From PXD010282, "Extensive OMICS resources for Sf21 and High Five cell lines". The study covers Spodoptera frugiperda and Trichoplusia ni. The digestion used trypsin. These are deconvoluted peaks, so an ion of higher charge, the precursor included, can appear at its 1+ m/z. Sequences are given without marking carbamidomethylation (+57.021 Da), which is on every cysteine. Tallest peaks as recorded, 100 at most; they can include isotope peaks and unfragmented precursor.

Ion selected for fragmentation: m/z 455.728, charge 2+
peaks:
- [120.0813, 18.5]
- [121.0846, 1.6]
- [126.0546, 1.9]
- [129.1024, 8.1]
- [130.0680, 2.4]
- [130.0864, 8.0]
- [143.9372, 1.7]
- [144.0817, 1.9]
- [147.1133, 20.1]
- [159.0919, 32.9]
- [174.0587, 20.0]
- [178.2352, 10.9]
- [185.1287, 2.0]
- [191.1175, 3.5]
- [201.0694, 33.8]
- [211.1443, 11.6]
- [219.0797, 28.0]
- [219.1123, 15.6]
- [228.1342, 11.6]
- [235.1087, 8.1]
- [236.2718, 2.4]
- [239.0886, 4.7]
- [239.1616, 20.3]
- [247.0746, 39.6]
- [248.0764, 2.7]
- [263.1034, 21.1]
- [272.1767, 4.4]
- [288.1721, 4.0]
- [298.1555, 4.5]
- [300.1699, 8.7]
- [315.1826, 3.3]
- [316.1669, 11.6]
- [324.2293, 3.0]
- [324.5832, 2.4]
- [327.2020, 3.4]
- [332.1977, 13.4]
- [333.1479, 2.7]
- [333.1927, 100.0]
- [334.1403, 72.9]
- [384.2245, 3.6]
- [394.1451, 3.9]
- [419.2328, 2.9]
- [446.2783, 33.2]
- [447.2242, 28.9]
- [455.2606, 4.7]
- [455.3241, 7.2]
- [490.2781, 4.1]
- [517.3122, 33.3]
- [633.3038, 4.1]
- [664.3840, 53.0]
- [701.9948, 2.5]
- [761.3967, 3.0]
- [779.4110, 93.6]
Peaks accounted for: y1 147.1133 | y2 333.1927 | y3 446.2783 | y4 517.3122 | y5 664.3840 | y6 779.4110 | b2 247.0746 | b3 394.1451 | y1-H2O 129.1024 | y1-NH3 130.0864 | y2-H2O 315.1826 | y2-NH3 316.1669 | y6-H2O 761.3967 | a2 219.0797 | int. AL 185.1287 | int. FA-CO 191.1175 | int. FA 219.1123 | int. DF-CO 235.1087 | int. DF 263.1034 | int. LW-CO 272.1767 | int. LW 300.1699 | int. FAL 332.1977 | int. DFA 334.1403 | int. DFAL 447.2242 | immonium F 120.0813 | immonium W 159.0919 | immonium F iso1 121.0846 | b2 iso1 248.0764
Peptide matches:
  MDFALWK 99%
Calculated mass: 909.4419 Da
Matched intensity: 80%
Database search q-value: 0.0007